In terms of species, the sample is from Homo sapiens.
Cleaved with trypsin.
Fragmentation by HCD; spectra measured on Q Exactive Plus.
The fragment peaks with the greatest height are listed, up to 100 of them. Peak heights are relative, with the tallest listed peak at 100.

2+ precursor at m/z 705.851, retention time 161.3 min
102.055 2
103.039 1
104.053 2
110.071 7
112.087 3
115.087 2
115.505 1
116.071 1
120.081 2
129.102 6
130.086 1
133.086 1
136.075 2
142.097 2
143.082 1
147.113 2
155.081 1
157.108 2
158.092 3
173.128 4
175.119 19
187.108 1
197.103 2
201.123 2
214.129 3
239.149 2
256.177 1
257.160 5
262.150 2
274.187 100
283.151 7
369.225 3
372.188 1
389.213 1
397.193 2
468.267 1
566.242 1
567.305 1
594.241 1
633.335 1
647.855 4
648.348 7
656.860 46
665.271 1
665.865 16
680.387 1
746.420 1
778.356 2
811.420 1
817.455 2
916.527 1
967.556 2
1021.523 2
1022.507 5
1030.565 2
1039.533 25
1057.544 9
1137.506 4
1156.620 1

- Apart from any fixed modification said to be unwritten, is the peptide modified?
  Yes, the peptide is modified: phosphorylation on S3.

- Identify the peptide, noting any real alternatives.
  RGS[+79.9663]NVALMLDVR
Match probability: 0.99
Also possible: none close

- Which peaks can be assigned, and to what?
  175.119 -> y1, 274.187 -> y2, 389.213 -> y3, 633.335 -> y5, 746.420 -> y6, 817.455 -> y7, 916.527 -> y8, 1030.565 -> y9, 214.129 -> b2, 594.241 -> b5, 665.271 -> b6, 778.356 -> b7, 1137.506 -> b10, 157.108 -> y1-H2O, 158.092 -> y1-NH3, 256.177 -> y2-H2O, 257.160 -> y2-NH3, 372.188 -> y3-NH3, 1156.620 -> y11-H3PO4, 197.103 -> b2-NH3, 283.151 -> b3-H3PO4, 397.193 -> b4-H3PO4, 567.305 -> b6-H3PO4, 680.387 -> b7-H3PO4, 811.420 -> b8-H3PO4, 1039.533 -> b10-H3PO4, 566.242 -> a5, 656.860 -> prec-H3PO4²⁺, 104.053 -> imm M, 112.087 -> imm R-NH3

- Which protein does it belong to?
  Tyrosine-protein phosphatase non-receptor type 7 (PTPN7, P35236), residues 42 to 53.

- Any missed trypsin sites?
  missed=1; after R1.

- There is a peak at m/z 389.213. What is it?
  The peak at m/z 389.213 belongs to y3, i.e. the last 3 residues (DVR), charge 1+.